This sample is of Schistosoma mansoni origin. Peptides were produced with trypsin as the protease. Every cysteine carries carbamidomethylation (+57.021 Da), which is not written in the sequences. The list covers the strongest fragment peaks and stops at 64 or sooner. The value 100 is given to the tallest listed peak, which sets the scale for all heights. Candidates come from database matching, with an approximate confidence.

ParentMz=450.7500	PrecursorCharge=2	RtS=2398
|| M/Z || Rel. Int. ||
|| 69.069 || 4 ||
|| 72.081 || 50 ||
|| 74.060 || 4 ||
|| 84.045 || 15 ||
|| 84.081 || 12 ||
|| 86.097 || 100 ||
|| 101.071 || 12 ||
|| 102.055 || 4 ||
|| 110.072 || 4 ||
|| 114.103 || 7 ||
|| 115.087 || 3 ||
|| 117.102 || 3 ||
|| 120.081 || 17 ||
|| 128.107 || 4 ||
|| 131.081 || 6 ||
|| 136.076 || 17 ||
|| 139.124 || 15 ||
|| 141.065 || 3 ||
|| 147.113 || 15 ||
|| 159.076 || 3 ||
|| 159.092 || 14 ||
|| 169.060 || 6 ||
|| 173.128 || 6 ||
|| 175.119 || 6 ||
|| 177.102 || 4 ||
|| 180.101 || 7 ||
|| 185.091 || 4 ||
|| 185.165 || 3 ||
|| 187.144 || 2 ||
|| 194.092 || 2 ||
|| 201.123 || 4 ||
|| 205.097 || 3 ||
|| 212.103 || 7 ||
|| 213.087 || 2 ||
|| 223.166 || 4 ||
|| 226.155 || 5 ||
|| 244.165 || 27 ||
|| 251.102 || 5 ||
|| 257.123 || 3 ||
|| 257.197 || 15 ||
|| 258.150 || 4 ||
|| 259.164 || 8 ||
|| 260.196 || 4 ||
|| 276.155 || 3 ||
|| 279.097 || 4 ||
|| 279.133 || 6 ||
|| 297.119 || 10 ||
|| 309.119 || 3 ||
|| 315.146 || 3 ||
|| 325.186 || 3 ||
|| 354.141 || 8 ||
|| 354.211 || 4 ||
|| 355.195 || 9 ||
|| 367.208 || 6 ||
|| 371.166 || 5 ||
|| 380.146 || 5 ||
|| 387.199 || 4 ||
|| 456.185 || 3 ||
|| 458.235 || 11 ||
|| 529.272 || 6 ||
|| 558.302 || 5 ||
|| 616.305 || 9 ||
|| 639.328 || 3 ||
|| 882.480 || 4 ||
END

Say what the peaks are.
immonium L/I (86.097) | y2 (244.165) | immonium Q-17 (84.045) | y1 (147.113) | immonium W (159.092) | a1 (101.071) | immonium K-17 (84.081) | y3-17 (355.195) | b2-18 (212.103) | b4 (529.272) | y4 (558.302) | y2-18 (226.155) | y3-18 (354.211) | immonium T (74.060) | b5-18 (639.328) | b3-18 (325.186) | b2-17 (213.087)

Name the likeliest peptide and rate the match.
QTIWQPK
Estimated confidence: very strong
Competing matches: nothing close

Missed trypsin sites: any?
There are none.

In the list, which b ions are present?
b4.

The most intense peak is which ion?
The ion immonium L/I gives the peak at m/z 86.097; it corresponds to the immonium ion of leucine or isoleucine.